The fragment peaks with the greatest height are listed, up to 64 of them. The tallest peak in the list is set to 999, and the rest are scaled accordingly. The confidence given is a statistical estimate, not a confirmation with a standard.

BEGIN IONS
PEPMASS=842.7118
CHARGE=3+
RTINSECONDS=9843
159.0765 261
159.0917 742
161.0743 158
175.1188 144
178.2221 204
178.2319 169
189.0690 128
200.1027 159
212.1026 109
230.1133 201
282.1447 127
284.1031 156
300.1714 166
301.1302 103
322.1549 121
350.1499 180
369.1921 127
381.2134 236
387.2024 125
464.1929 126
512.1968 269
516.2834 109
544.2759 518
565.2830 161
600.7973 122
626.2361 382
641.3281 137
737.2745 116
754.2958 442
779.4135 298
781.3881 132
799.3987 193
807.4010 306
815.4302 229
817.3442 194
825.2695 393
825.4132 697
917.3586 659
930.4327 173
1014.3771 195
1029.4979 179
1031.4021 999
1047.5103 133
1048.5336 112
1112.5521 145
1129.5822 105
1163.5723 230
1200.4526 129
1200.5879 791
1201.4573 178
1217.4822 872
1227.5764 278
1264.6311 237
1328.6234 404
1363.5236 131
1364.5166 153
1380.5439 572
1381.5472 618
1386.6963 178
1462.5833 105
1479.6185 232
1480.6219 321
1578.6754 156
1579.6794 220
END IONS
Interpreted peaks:
  175.12 y1 +R
  512.20 y4 +STC[Methylthio]
  626.24 y5 +N
  754.30 y6 +Q
  917.36 y7 +Y
  1031.40 y8 +N
  1217.48 y9 +W
  1380.54 y10 +Y
  1479.62 y11 +V
  1578.68 y12 +V
  189.07 b2 +GM
  1047.51 b12
  737.27 y6-NH3
  1014.38 y8-NH3
  1200.45 y9-NH3
  1363.52 y10-NH3
  1462.58 y11-NH3
  817.34 b10-H2O
  930.43 b11-H2O
  1029.50 b12-H2O
  161.07 a2
  159.08 int GT
  212.10 int GTA-H2O
  230.11 int GTA
  301.13 int WN
  322.15 int YW-CO
  350.15 int YW
  464.19 int YWN
  159.09 W immonium
  1201.46 y9-NH3 M+1
  1364.52 y10-NH3 M+1
  1381.55 y10 M+1
  1480.62 y11 M+1
  1579.68 y12 M+1
ID: GMGTASTAASIVVYWNYQNSTC[Methylthio]R
Est. probability: 99%
Molecular formula: C107H164N30O35S3
Theoretical neutral mass: 2525.1138 Da
Error: -0.1 ppm
Bonds covered: 11 of 22
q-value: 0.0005
Protein's organism: Achromobacter lyticus
Neutral mass: 2525.114 Da
Specificity: one end was not made by the enzyme
Order not shown by the fragments: G1-M2, G3-I11, S20-C22

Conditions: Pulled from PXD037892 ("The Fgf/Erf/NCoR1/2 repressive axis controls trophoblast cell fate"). organism=Mus musculus. The sample: strain: TSGFP trophoblast stem cell line; material: trophoblast stem cells; genotype: Tbl1x-3xFlag overexpression; treatment: PD0325901; dose: 3 µM; extract: anti-FLAG co-immunoprecipitation of nuclear extract, on-bead digest; method: Orbitrap Fusion Lumos. The sample was digested using trypsin. Fragmented using HCD.